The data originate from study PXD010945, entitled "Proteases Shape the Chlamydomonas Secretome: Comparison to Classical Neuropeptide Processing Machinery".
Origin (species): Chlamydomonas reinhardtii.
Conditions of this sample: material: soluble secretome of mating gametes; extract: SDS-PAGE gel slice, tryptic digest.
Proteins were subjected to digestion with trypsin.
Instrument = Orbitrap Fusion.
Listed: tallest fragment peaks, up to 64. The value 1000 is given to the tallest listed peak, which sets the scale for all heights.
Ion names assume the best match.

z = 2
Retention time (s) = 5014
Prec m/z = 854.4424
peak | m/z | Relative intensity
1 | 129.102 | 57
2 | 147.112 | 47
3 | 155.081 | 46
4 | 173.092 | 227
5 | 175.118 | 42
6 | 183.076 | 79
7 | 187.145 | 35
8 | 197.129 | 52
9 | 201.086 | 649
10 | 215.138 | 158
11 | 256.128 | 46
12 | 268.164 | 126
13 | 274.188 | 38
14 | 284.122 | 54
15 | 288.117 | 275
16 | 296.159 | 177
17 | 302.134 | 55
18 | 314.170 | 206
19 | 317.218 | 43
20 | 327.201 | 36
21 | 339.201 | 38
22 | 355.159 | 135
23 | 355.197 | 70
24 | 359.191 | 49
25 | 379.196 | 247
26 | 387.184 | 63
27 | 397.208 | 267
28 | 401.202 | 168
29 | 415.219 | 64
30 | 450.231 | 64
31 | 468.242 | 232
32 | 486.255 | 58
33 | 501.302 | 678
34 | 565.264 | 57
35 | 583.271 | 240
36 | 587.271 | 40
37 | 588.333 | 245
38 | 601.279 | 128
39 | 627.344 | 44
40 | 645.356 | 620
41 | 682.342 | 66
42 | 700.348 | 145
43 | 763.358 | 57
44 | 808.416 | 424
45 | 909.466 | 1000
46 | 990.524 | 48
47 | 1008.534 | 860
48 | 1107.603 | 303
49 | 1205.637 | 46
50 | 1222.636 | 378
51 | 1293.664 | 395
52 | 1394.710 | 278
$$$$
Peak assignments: 147.11 (y1+), 317.22 (y3+), 501.30 (y5+), 588.33 (y6+), 645.36 (y7+), 808.42 (y8+), 909.47 (y9+), 1008.53 (y10+), 1107.60 (y11+), 1222.64 (y12+), 1293.66 (y13+), 1394.71 (y14+), 201.09 (b2+), 314.17 (b3+), 415.22 (b4+), 486.26 (b5+), 601.28 (b6+), 700.35 (b7+), 129.10 (y1-H2O+), 627.34 (y7-H2O+), 990.52 (y10-H2O+), 183.08 (b2-H2O+), 296.16 (b3-H2O+), 397.21 (b4-H2O+), 468.24 (b5-H2O+), 583.27 (b6-H2O+), 682.34 (b7-H2O+), 173.09 (a2+), 187.15 (int(LT-CO)), 197.13 (int(LT-H2O)), 215.14 (int(LT)), 256.13 (int(PSA)), 288.12 (int(TAD)), 355.20 (int(PSAV)), 387.18 (int(TADV)), 401.20 (int(LTAD))
Assignment: EALTADVVTYGSPSAVK
Match probability: 0.99
Mods: none
Formula: C75H122N18O27
Explained intensity: 89%
From protein: Uroporphyrinogen-III synthase (CHLRE_09g409100v5, A0A2K3DFI1)
Position in protein: 212-228